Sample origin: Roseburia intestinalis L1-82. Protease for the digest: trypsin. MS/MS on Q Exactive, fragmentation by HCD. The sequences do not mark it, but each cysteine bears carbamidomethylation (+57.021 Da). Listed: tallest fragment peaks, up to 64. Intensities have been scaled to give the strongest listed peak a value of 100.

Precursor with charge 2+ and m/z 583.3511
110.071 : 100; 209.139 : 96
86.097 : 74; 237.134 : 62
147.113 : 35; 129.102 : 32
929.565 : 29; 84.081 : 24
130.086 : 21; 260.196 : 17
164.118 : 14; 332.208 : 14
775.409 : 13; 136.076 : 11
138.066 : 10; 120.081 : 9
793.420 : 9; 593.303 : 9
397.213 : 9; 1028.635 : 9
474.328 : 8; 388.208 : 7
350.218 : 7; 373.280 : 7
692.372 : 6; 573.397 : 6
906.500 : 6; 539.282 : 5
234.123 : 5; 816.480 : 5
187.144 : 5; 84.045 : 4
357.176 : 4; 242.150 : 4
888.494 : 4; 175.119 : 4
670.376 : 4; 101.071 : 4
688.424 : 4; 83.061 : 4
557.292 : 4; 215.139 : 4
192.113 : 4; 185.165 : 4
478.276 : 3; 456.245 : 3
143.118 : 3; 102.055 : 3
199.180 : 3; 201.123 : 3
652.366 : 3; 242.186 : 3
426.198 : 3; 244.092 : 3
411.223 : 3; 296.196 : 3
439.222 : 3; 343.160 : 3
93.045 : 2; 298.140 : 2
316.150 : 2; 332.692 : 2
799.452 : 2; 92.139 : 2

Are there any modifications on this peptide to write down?
No.

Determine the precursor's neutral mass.
(m/z − 1.00728) × 2 = 1164.688 Da.

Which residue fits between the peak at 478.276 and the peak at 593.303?
The gap amounts to 115.027; the matching residue is aspartate (D) at residue mass 115.027.

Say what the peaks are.
147.113  y1
260.196  y2
373.280  y3
474.328  y4
573.397  y5
688.424  y6
816.480  y7
929.565  y8
1028.635  y9
237.134  b2
350.218  b3
478.276  b4
593.303  b5
692.372  b6
793.420  b7
397.213  b7^2
906.500  b8
129.102  y1-H2O
130.086  y1-NH3
242.186  y2-H2O
799.452  y7-NH3
332.208  b3-H2O
775.409  b7-H2O
388.208  b7-H2O^2
888.494  b8-H2O
209.139  a2
187.144  internal TL-CO
201.123  internal VT
215.139  internal TL
242.150  internal IQ
244.092  internal QD
298.140  internal DVT-H2O
316.150  internal DVT
343.160  internal QDV
357.176  internal IQD
456.245  internal VIQD
84.045  immonium Q-NH3
84.081  immonium K-NH3
86.097  immonium L/I
101.071  immonium Q
110.071  immonium H

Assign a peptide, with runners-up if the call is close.
HVIQDVTLLK (very high)